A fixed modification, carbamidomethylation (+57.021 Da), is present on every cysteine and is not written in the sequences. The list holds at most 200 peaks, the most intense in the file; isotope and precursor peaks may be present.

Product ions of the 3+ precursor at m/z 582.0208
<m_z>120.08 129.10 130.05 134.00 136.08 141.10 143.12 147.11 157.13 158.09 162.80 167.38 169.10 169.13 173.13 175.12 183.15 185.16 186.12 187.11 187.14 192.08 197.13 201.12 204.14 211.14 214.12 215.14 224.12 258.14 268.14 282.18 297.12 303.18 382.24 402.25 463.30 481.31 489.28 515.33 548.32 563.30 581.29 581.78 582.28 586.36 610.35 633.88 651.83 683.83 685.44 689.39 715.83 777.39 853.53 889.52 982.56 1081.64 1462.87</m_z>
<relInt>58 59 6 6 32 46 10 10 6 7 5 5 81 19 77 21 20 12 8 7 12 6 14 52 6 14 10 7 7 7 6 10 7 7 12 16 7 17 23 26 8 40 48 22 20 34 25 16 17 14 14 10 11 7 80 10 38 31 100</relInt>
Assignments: 175.12 [y1 +R], 303.18 [y2 +Q], 402.25 [y3 +V], 515.33 [y4 +I], 586.36 [y5 +A], 685.44 [y6 +V], 853.53 [y8 +PA], 982.56 [y9 +E], 1081.64 [y10 +V], 633.88 [y12++ +GK], 1462.87 [y14 +PV], 169.10 [b2 +AP], 282.18 [b3 +I], 158.09 [y1-NH3], 141.10 [a2], 169.13 [internal PV-CO], 183.15 [internal PI-CO], 186.12 [internal GK], 197.13 [internal PV], 211.14 [internal PI], 382.24 [internal PVGK], 481.31 [internal PVGKV], 610.35 [internal PVGKVE]
Candidates:
* APIPVGKVEPAVAIVQR (prob. 99%)
PTMs: none
Elemental formula: C80H138N22O21
Calculated mass: 1743.0407 Da
Precursor mass error: -0.1 ppm
Matched intensity: 50%
Observed mass: 1743.041 Da

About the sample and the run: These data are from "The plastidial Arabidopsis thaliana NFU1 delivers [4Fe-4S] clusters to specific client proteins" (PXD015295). The specimen is from Arabidopsis thaliana. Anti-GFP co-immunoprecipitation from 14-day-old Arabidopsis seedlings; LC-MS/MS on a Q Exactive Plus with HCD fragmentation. Sample conditions: material: seedlings; time: 14 days; extract: anti-GFP co-immunoprecipitate. The digestion used trypsin. Where isotope peaks gave a fragment's charge, it was converted to its singly charged m/z.